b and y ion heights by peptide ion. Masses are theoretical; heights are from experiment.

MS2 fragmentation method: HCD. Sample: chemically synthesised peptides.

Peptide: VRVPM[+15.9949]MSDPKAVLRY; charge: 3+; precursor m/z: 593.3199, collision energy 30
182.081   30 "y1"
300.170   10 "b5^2"
355.245   10 "b3"
375.237   60 "y6^2"
423.763   999 "y7^2"
451.266   30 "y3"
550.335   50 "y4"
599.333   20 "b5"
621.372   270 "y5"
749.467   50 "y6"
846.520   30 "y7"
932.433   290 "b8"

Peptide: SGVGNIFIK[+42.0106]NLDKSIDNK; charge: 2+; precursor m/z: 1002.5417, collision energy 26
147.113   60 "y1"
244.129   70 "b3"
261.156   759 "y2"
376.183   340 "y3"
415.194   80 "b5"
489.267   80 "y4"
528.278   450 "b6"
576.299   320 "y5"
675.346   70 "b7"
704.394   420 "y6"
788.430   200 "b8"
795.448   110 "y13^2"
819.421   250 "y7"
852.470   200 "y14^2"
872.467   100 "b16^2"
880.981   629 "y15^2"
929.489   80 "b17^2"
930.515   80 "y16^2"
932.505   110 "y8"
958.536   200 "b9"
1046.548   460 "y9"
1216.653   729 "y10"
1300.690   120 "b12"
1329.737   450 "y11"
1476.806   999 "y12"
1628.901   110 "b15"
1743.928   440 "b16"

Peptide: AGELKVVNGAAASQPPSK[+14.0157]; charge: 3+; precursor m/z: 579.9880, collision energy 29
129.066   60 "b2"
161.128   10 "y1"
221.637   70 "y4^2"
248.160   10 "y2"
258.108   70 "b3"
329.182   20 "y6^2"
345.213   80 "y3"
371.193   50 "b4"
406.237   10 "b8^2"
434.748   130 "b9^2"
442.266   999 "y4"
470.267   150 "b10^2"
499.287   20 "b5"
505.785   100 "b11^2"
570.325   160 "y5"
584.820   20 "b13^2"
598.356   80 "b6"
657.357   579 "y6"
697.424   80 "b7"
728.394   460 "y7"
740.928   20 "y15^2"
799.431   450 "y8"
811.467   40 "b8"
868.489   270 "b9"
870.468   40 "y9"
927.489   20 "y10"
939.526   170 "b10"
1010.563   80 "b11"
1081.600   20 "b12"

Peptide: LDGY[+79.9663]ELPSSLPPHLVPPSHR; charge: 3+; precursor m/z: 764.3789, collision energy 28
175.119   20 "y1"
229.118   50 "b2"
286.140   60 "b3"
471.767   40 "y8^2"
520.293   20 "y9^2"
529.169   70 "b4"
568.820   559 "y10^2"
593.315   280 "y5"
625.362   30 "y11^2"
658.212   120 "b5"
668.878   10 "y12^2"
692.384   60 "y6"
712.394   50 "y13^2"
760.920   999 "y14^2"
771.296   80 "b6"
805.468   50 "y7"
817.462   120 "y15^2"
881.984   120 "y16^2"
1003.498   20 "y17^2"
1032.009   70 "y18^2"
1039.580   50 "y9"
1089.523   50 "y19^2"
1136.632   120 "y10"

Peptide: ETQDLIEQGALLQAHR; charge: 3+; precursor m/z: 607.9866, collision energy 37
175.119   450 "y1"
231.098   80 "b2"
256.140   20 "y4^2"
312.178   260 "y2"
312.682   80 "y5^2"
359.156   20 "b3"
369.224   50 "y6^2"
383.215   480 "y3"
404.743   30 "y7^2"
433.254   50 "y8^2"
474.183   70 "b4"
497.283   60 "y9^2"
511.274   829 "y4"
561.804   80 "y10^2"
587.267   50 "b5"
618.346   70 "y11^2"
624.358   889 "y5"
674.888   20 "y12^2"
700.351   30 "b6"
737.442   629 "y6"
808.479   270 "y7"
829.394   10 "b7"
865.500   999 "y8"
993.559   430 "y9"
1122.601   400 "y10"
1235.686   60 "y11"

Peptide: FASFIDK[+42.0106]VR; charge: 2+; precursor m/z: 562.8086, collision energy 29
175.119   160 "y1"
219.113   410 "b2"
306.145   110 "b3"
410.240   30 "y6^2"
444.293   100 "y3"
453.756   40 "y7^2"
559.320   500 "y4"
672.404   569 "y5"
819.472   330 "y6"
906.504   999 "y7"
977.541   190 "y8"

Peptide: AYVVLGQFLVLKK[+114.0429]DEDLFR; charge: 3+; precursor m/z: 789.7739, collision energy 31
175.119   40 "y1"
235.108   639 "b2"
322.187   10 "y2"
334.176   539 "b3"
433.245   170 "b4"
435.271   100 "y3"
546.329   50 "b5"
550.298   30 "y4"
582.804   50 "y8^2"
639.346   50 "y9^2"
679.341   70 "y5"
688.880   70 "y10^2"
745.422   90 "y11^2"
794.368   80 "y6"
818.956   130 "y12^2"
882.986   90 "y13^2"
911.497   999 "y14^2"
968.039   809 "y15^2"
1017.573   639 "y16^2"
1036.506   150 "y7"
1067.107   280 "y17^2"
1164.601   100 "y8"
1277.685   130 "y9"
1376.753   60 "y10"
1489.837   20 "y11"
1636.906   10 "y12"

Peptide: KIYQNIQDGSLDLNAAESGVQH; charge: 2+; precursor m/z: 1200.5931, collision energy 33
156.077   999 "y1"
242.186   50 "b2"
284.135   220 "y2"
383.204   70 "y3"
405.250   60 "b3"
440.225   170 "y4"
527.257   300 "y5"
533.308   60 "b4"
647.351   60 "b5"
656.300   110 "y6"
727.337   120 "y7"
760.435   80 "b6"
798.374   90 "y8"
837.428   30 "b15^2"
888.494   30 "b7"
912.417   70 "y9"
1003.521   60 "b8"
1025.501   40 "y10"
1140.528   30 "y11"
1147.574   30 "b10"

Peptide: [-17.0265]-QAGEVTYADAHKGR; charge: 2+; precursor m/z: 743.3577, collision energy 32
175.119   120 "y1"
232.140   280 "y2"
360.235   230 "y3"
369.140   809 "b4"
459.233   140 "y8^2"
468.209   190 "b5"
497.294   170 "y4"
509.757   370 "y9^2"
559.291   210 "y10^2"
568.331   529 "y5"
569.257   360 "b6"
652.323   100 "y12^2"
683.358   350 "y6"
754.395   579 "y7"
917.459   749 "y8"
1018.506   999 "y9"
1117.575   230 "y10"